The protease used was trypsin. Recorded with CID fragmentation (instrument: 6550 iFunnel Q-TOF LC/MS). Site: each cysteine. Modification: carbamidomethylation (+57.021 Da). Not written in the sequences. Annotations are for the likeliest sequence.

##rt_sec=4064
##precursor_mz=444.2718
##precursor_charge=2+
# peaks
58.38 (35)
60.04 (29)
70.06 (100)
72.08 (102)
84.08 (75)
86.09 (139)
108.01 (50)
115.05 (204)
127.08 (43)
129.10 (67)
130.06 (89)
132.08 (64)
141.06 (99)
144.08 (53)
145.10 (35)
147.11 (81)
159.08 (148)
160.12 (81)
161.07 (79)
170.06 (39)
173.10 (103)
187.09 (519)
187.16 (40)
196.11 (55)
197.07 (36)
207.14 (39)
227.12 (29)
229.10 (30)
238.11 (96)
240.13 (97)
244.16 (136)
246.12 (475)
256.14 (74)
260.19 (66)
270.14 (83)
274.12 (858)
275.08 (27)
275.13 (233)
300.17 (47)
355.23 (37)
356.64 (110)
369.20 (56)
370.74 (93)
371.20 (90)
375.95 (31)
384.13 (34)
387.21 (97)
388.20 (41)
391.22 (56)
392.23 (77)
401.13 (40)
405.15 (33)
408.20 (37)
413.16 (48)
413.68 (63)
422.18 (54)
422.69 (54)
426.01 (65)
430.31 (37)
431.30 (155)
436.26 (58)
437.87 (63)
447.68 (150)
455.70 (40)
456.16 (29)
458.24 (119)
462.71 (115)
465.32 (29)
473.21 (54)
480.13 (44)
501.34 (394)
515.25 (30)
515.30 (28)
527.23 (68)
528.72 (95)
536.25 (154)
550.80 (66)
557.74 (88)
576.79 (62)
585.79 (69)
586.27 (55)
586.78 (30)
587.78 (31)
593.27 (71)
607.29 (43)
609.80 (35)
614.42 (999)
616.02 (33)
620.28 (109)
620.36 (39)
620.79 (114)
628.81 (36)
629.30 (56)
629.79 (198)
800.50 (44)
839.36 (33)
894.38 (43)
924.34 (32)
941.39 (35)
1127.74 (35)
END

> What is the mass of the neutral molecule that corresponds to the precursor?
886.529 Da, where the mass equals 2 times (m/z − 1.00728).

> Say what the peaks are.
84.08 [imm(K-17)]; 86.09 [imm(L/I)]; 147.11 [y1]; 207.14 [y4-17^2]; 246.12 [a2]; 260.19 [y2]; 274.12 [b2]; 369.20 [b3-18]; 387.21 [b3]; 430.31 [y4]; 458.24 [b4]; 501.34 [y5]; 614.42 [y6]; 800.50 [y7]

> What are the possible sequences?
SWLALGIK
ID confidence: 0.99

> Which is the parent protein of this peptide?
ERBB-3 BINDING PROTEIN 1 (L484_012024, W9R290, Morus notabilis), residues 379 to 386.

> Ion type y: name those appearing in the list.
y1, y2, y4, y5, y6 and y7.

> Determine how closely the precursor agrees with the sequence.
The m/z should be 444.2711 in theory, so the error is +1.6 ppm.

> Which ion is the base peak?
The signal at m/z 614.42 is annotated y6: the last 6 residues (LALGIK), charge 1+.